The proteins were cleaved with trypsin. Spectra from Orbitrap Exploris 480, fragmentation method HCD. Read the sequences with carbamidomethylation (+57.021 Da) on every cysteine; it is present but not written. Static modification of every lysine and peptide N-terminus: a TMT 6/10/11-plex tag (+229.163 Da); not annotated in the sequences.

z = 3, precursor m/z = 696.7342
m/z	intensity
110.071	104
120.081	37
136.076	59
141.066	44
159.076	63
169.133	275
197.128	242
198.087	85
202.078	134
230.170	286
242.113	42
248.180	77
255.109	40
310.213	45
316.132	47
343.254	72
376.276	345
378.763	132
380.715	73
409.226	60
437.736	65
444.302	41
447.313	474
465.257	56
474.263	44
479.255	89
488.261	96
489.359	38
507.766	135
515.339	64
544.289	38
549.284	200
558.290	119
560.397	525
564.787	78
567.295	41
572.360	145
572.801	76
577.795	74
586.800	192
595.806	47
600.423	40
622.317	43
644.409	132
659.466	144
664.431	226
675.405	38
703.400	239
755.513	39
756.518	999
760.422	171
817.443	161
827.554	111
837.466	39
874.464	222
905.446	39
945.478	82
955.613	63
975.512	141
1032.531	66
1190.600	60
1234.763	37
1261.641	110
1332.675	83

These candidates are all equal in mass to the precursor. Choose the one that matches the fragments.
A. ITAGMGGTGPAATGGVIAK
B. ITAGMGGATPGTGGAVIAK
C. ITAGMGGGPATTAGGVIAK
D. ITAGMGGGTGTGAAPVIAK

The answer is ITAGMGGGTGTGAAPVIAK, option D. Counting the matched b and y ions gives 12 for A, 11 for B, 12 for C and 21 for D.

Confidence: 99%
Fragment annotation: {"141.07": "int. GT-H2O", "159.08": "int. GT", "169.13": "int. PV-CO", "197.13": "int. PV", "230.17": "cleaved tag", "310.21": "int. PVI", "343.25": "b1", "376.28": "y1", "378.76": "y5 2+", "444.30": "b2", "447.31": "y2", "515.34": "b3", "560.40": "y3", "572.36": "b4", "659.47": "y4", "675.41": "a5", "703.40": "b5", "756.52": "y5", "760.42": "b6", "817.44": "b7", "827.55": "y6", "874.46": "b8", "955.61": "y8", "975.51": "b9", "1032.53": "b10", "1190.60": "b12", "1261.64": "b13", "1332.68": "b14"}